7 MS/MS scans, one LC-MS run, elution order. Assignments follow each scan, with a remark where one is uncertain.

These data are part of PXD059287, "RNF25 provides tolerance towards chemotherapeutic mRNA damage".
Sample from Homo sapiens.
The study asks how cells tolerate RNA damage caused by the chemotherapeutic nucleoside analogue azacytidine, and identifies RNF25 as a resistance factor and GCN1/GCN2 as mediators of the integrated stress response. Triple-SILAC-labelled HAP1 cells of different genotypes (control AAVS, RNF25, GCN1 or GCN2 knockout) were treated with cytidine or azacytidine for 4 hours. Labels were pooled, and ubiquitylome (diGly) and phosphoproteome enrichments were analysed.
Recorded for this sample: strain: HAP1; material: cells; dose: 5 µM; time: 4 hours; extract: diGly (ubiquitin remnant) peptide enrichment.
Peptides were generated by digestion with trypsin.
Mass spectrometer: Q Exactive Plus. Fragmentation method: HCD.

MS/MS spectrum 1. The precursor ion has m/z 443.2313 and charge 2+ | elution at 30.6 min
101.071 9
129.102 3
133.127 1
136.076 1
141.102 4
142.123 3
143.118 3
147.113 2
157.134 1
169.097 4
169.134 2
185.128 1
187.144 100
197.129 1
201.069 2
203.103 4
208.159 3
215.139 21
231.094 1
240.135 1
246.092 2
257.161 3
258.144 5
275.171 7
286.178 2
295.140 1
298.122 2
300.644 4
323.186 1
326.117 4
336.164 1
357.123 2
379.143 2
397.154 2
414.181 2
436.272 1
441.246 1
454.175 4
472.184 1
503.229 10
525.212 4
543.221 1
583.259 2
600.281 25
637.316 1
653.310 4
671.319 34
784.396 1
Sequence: TIAPC[+125.0477]QK
Reliability: 0.90
Taxon: Homo sapiens | Measured neutral mass: 884.448 Da
Annotated peaks: 187.144 (a2), 671.319 (y5), 600.281 (y4), 215.139 (b2), 503.229 (y3), 101.071 (imm. Q), 275.171 (y2), 258.144 (y2-NH3), 141.102 (internal AP-CO), 454.175 (internal PC[+125.0477]Q), 300.644 (y4++), 169.097 (internal AP), 525.212 (internal APC[+125.0477]Q), 326.117 (internal PC[+125.0477]), 257.161 (y2-H2O), 129.102 (y1-H2O), 397.154 (internal APC[+125.0477]), 357.123 (internal C[+125.0477]Q), 147.113 (y1), 298.122 (internal PC[+125.0477]-CO), 583.259 (y4-NH3), 286.178 (b3), 784.396 (y6), 185.128 (internal IA), 197.129 (b2-H2O), 336.164 (y5++), 157.134 (internal IA-CO)

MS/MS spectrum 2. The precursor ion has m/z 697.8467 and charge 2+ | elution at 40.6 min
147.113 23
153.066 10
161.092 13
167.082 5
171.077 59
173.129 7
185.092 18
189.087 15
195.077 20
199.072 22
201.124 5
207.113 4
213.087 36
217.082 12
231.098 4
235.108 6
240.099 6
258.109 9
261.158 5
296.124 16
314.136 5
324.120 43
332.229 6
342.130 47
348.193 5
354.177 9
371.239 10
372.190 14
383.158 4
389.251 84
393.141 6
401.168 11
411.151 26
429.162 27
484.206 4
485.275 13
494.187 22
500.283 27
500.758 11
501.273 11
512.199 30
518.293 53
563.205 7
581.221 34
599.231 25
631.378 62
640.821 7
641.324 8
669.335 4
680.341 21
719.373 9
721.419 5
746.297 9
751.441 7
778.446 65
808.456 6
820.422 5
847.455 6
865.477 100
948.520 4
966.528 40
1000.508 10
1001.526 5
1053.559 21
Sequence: (pyro)-QTESTSFLEK(gg)K
Reliability: 0.70
Close rivals: (pyro)-QTESTSFLEKK(gg) 0.30
The site of the modification is ambiguous.
Taxon: Homo sapiens | Measured neutral mass: 1393.679 Da
Annotated peaks (top candidate): 865.477 (y6), 389.251 (y2), 778.446 (y5), 631.378 (y4), 171.077 (internal ST-H2O), 518.293 (y3), 342.130 (b3), 324.120 (b3-H2O), 966.528 (y7), 213.087 (b2), 512.199 (b5-H2O), 500.283 (y3-H2O), 429.162 (b4), 411.151 (b4-H2O), 599.231 (b6-H2O), 147.113 (y1), 199.072 (internal ES-H2O), 1053.559 (y8), 195.077 (b2-H2O), 185.092 (a2), 189.087 (internal ST), 372.190 (internal EK(gg)), 485.275 (internal LEK(gg)), 161.092 (internal ST-CO), 217.082 (internal ES), 401.168 (a4), 371.239 (y2-H2O), 746.297 (b7-H2O), 354.177 (internal EK(gg)-H2O), 235.108 (internal SF), 261.158 (internal FL), 314.136 (a3), 348.193 (internal SFL), 231.098 (internal TE), 207.113 (internal SF-CO), 948.520 (y7-H2O)

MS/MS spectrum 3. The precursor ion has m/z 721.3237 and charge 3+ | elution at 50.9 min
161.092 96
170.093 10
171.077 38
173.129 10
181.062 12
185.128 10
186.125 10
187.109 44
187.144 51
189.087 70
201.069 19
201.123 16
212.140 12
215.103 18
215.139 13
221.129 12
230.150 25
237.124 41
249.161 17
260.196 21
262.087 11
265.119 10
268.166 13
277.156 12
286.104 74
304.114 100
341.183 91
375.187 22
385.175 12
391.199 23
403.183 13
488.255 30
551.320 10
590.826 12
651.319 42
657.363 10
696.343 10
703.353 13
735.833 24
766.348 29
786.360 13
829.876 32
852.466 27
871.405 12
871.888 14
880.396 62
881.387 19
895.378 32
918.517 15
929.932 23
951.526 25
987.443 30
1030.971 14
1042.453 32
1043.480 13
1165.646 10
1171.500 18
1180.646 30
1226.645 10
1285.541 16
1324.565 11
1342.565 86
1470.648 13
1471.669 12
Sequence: TSDVTSTKGNEFEDYC[+125.0477]LK
Reliability: 0.90
Taxon: Homo sapiens | Measured neutral mass: 2160.949 Da
Annotated peaks: 304.114 (b3), 161.092 (a2), 1342.565 (y10), 286.104 (b3-H2O), 189.087 (b2), 880.396 (y14++), 187.109 (internal DV-CO), 651.319 (y4), 171.077 (b2-H2O), 1042.453 (y7), 829.876 (y13++), 987.443 (y16++), 488.255 (y3), 766.348 (y5), 230.150 (internal TK), 735.833 (y11++), 929.932 (y15++), 375.187 (a4), 260.196 (y2), 1171.500 (y8), 215.103 (internal DV), 201.123 (internal VT), 1285.541 (y9), 1030.971 (y17++), 871.888 (y14-NH3++), 786.360 (y12++), 403.183 (b4), 1470.648 (y11), 212.140 (internal TK-H2O), 385.175 (b4-H2O), 1324.565 (y10-H2O), 186.125 (internal KG), 173.129 (internal VT-CO)

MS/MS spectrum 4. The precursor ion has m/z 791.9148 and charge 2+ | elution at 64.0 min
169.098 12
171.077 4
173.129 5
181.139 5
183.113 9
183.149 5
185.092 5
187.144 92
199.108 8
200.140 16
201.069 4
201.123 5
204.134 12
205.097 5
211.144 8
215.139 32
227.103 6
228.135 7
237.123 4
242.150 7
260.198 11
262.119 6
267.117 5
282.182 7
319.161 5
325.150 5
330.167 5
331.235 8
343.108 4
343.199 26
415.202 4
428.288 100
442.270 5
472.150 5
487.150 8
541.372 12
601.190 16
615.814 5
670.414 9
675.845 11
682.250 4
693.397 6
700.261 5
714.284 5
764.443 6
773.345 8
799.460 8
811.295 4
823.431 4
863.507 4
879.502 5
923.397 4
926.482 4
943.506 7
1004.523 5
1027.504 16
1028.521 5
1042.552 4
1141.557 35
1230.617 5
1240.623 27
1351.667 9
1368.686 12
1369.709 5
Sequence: TLQVNC[+125.0477]EEIPALK
Reliability: 0.90
Taxon: Homo sapiens | Measured neutral mass: 1581.815 Da
Annotated peaks: 428.288 (y4), 187.144 (a2), 1141.557 (y9), 215.139 (b2), 1240.623 (y10), 343.199 (b3), 200.140 (internal QV-CO), 601.190 (internal NC[+125.0477]EE), 1368.686 (y11), 541.372 (y5), 169.098 (internal PA), 675.845 (y11-H2O++), 260.198 (y2), 670.414 (y6), 1351.667 (y11-NH3), 211.144 (internal IP), 799.460 (y7), 331.235 (y3), 487.150 (internal C[+125.0477]EE), 282.182 (internal IPA), 228.135 (internal QV), 242.150 (internal LQ), 442.270 (b4), 183.149 (internal IP-CO), 472.150 (internal NC[+125.0477]E), 343.108 (internal NC[+125.0477])

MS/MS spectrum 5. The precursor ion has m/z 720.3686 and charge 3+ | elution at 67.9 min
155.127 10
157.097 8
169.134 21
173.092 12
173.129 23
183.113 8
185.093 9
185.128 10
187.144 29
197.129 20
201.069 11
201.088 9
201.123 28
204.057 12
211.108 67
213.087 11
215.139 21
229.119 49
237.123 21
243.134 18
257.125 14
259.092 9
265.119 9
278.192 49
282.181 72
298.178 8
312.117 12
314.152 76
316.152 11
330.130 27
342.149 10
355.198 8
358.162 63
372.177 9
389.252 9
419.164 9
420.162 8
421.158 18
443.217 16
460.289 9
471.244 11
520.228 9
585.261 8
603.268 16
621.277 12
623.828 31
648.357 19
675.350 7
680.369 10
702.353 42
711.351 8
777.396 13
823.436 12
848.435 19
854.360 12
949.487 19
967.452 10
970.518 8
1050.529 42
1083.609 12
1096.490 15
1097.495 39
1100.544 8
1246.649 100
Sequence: (ac)-SVELEEALPVTTAEGMAK(gg)K
Reliability: 0.65
Close rivals: (ac)-SVELEEALPVTTAEGMAKK(gg) 0.35
The site of the modification is ambiguous.
Taxon: Homo sapiens | Measured neutral mass: 2158.084 Da
Annotated peaks (top candidate): 1246.649 (y11), 282.181 (internal ALP), 211.108 (b2-H2O), 358.162 (b3), 229.119 (b2), 1050.529 (y9), 623.828 (y11++), 201.123 (a2), 330.130 (internal EEA), 949.487 (y8), 848.435 (y7), 648.357 (y5), 443.217 (internal LEEA), 777.396 (y6), 471.244 (b4), 680.369 (y12++), 389.252 (y2), 460.289 (y3), 372.177 (internal ELE), 298.178 (internal PVT)

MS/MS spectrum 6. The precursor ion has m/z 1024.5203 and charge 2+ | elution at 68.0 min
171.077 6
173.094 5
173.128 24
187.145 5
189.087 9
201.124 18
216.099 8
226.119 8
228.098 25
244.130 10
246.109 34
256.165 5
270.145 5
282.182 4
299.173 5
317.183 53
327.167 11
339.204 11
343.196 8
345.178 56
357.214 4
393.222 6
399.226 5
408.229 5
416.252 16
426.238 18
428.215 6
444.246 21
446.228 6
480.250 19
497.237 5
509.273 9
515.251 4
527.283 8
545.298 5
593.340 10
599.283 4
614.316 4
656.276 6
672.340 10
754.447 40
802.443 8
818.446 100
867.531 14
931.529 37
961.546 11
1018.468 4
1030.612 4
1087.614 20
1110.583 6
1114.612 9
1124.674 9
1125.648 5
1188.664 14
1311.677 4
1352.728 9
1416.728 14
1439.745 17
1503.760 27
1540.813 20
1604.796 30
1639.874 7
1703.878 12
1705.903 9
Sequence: TSGVVTSC[+125.0477]TGVLPQLSM[+15.9949]VK
Reliability: 0.90
Taxon: Homo sapiens | Measured neutral mass: 2047.026 Da
Annotated peaks: 818.446 (y7), 345.178 (b4), 317.183 (a4), 754.447 (y7-CH4SO), 931.529 (y8), 246.109 (b3), 1604.796 (y14), 1503.760 (y13), 228.098 (b3-H2O), 173.128 (internal VT-CO), 444.246 (b5), 1087.614 (y10), 1540.813 (y14-CH4SO), 480.250 (y4), 201.124 (internal VT), 426.238 (b5-H2O), 416.252 (a5), 867.531 (y8-CH4SO), 1188.664 (y11), 1416.728 (y12), 1703.878 (y15), 327.167 (b4-H2O), 339.204 (internal LPQ), 593.340 (y5), 672.340 (internal PQLSM[+15.9949]V), 244.130 (internal SGV), 1124.674 (y11-CH4SO), 1352.728 (y12-CH4SO), 189.087 (b2), 527.283 (b6-H2O), 343.196 (internal SGVV), 226.119 (internal PQ), 1639.874 (y15-CH4SO), 171.077 (b2-H2O), 393.222 (y3), 545.298 (b6), 256.165 (internal GVV), 614.316 (b7-H2O), 357.214 (internal GVVT), 1030.612 (y9)

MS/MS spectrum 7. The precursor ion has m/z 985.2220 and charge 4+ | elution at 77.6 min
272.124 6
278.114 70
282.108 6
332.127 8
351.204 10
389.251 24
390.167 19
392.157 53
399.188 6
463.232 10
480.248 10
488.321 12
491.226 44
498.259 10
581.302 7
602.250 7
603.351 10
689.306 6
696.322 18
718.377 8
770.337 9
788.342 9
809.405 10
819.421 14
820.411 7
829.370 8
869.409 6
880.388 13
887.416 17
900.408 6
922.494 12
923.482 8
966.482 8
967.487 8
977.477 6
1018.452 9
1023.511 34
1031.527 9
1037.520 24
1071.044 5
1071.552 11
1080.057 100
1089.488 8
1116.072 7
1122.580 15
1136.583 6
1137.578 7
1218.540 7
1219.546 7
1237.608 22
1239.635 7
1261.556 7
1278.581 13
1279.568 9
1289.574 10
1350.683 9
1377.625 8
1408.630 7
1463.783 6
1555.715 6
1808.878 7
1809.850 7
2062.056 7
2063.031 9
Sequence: NYNVPYEPDSVVMAEAPPGVETDLIDVGFTDDVK(gg)K
Reliability: 0.98
Cleavages seen: 20 of 34 | Taxon: Homo sapiens | Measured neutral mass: 3936.859 Da
Annotated peaks: 1080.057 (y19++), 278.114 (b2), 392.157 (b3), 491.226 (b4), 1023.511 (y8), 389.251 (y2), 1237.608 (y10), 390.167 (internal PYE), 1122.580 (y9), 819.421 (y6), 1278.581 (b11), 880.388 (b7), 488.321 (y3), 1071.552 (y19-NH3++), 480.248 (internal PPGVE), 603.351 (y4), 498.259 (internal PDSVV), 351.204 (internal PPGV), 463.232 (a4), 1350.683 (y11), 1031.527 (y18++), 967.487 (y7 M+1), 1377.625 (b12), 966.482 (y7), 718.377 (y5), 332.127 (internal MAE), 1808.878 (y15), 1261.556 (b11-NH3), 2062.056 (y18), 602.250 (internal PYEPD), 272.124 (internal AEA), 399.188 (internal PDSV), 1463.783 (y12), 1071.044 (y19-H2O++)